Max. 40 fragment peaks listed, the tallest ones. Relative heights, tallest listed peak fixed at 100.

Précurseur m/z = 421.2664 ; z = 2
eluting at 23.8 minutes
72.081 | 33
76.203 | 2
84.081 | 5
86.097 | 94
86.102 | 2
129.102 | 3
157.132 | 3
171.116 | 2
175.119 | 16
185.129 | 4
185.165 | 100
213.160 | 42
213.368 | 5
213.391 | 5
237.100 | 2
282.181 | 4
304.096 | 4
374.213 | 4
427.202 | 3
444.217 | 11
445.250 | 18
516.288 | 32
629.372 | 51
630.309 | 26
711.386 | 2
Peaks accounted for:
175.119: y1+
374.213: y3+
445.250: y4+
516.288: y5+
629.372: y6+
213.160: b2+
185.165: a2+
157.132: internal LA-CO
185.129: internal LA
72.081: imm. V
86.097: imm. L/I
Hits: {"VILAAQAR": "confident, 99%"}
Error: +0.1 ppm; Explained intensity: 84%; Order not fixed by the main ion series: V1-I2, Q6-A7

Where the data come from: The material is from Maribacter sp. MAR_2009_72. Sample conditions: strain: MAR_2009_72 (DSM 29384); material: cells; medium: HaHa_100V with 0.3 g/L casamino acids; treatment: galactose; dose: 2 g/L; time: harvest at OD600 0.25. enzyme=trypsin. Acquisition details: instrument Q Exactive HF, fragmentation HCD.